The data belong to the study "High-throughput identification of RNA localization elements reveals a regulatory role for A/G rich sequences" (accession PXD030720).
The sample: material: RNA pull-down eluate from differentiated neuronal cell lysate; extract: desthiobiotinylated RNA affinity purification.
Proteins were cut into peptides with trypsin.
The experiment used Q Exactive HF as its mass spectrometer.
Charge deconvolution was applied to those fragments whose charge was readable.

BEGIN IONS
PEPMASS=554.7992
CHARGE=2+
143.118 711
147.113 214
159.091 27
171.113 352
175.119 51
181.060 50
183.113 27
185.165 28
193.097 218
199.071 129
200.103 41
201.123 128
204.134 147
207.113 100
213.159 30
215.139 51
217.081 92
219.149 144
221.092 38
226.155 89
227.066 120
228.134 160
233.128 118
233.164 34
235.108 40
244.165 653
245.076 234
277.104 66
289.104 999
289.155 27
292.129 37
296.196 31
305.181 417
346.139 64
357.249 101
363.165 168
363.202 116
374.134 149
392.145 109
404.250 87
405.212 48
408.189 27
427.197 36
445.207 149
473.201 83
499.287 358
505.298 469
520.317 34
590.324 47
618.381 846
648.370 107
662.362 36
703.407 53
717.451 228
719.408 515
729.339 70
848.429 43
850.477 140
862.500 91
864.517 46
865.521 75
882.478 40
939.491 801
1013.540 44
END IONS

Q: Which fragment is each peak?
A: {"147.11": "y1", "204.13": "y2", "217.08": "a2", "227.07": "b2-H2O", "245.08": "b2", "305.18": "y3", "374.13": "b3-H2O", "392.15": "b3", "404.25": "y4", "473.20": "b4-H2O", "505.30": "y5", "618.38": "y6", "717.45": "y7", "864.52": "y8"}

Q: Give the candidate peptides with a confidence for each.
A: EDFVLTVTGK (99%)

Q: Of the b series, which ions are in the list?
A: b2 and b3.

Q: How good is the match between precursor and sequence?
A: The deviation from the calculated m/z of 554.7979 is +2.4 ppm.

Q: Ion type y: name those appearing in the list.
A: y1, y2, y3, y4, y5, y6, y7 and y8.

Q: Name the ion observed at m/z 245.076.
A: Ion: b2. m/z: 245.076. Corresponds to the first 2 residues (ED), charge 1+.